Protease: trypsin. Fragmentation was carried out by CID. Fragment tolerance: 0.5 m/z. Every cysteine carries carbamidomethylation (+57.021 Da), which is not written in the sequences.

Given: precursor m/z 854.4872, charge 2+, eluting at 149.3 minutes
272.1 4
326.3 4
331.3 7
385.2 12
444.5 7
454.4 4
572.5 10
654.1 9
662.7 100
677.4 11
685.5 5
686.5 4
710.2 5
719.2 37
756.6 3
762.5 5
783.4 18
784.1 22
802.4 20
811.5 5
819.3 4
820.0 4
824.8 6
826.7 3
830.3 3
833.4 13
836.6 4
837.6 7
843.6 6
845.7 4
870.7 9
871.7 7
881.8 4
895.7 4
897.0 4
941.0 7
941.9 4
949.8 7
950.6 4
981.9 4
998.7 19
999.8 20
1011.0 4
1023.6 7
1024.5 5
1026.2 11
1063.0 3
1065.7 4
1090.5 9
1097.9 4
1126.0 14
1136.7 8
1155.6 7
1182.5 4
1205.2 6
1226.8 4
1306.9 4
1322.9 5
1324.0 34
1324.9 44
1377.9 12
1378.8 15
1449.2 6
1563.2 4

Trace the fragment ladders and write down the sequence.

For precursor m/z 854.4872 and charge 2+: neutral mass 1706.960 Da.

y series, C-terminal residue first, counted from water plus a proton (19.018):
y? 331.3: +312.3 = possibly R + R
y? 444.5: +113.2 = L/I
y? 572.5: +128.0 = K/Q
y? 685.5: +113.0 = L/I
y? 756.6: +71.1 = A
y? 870.7: +114.1 = N
y? 998.7: +128.0 = K/Q
y? 1097.9: +99.2 = V
y? 1226.8: +128.9 = E
y? 1324.0: +97.2 = P
Last y ion to whole peptide (MH+): 384.0 = a gap, not read here

b series from the N-terminal end, starting value H+ (1.007):
b? 385.2: +384.2 = a gap, not read here
b? 1023.6: +638.4 = a gap, not read here
b? 1136.7: +113.1 = L/I
b? 1377.9: +241.2 = a gap that may be K/Q + L/I (this step gives no order)
What is left from the last b ion to MH+ less water: 312.1 = possibly R + R

Reading, N- to C-terminus: [384.2]PEV(K/Q)NAL(K/Q)L[312.3] (unresolved stretches are given as masses). L stands for leucine or isoleucine, which have the same mass.

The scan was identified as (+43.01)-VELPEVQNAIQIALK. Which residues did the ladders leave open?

The gap of 384.2 is (+43.01)-VEL, calculated 384.201.
The gap of 312.3 is ALK, calculated 312.216.
Calculated mass 1706.957 Da; observed 1706.960 Da.

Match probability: 85%
Peak identities:
ion	m/z
y3	331.3
b3	385.2
y4	444.5
a4	454.4
y5	572.5
y12^2+	662.7
y6	685.5
y13^2+	719.2
y7	756.6
y14^2+	783.4
p-18^2+	845.7
y8	870.7
y9	998.7
b9	1023.6
b9 13C	1024.5
y10	1097.9
b10	1136.7
y11	1226.8
y12-17	1306.9
y12	1324.0
b12	1377.9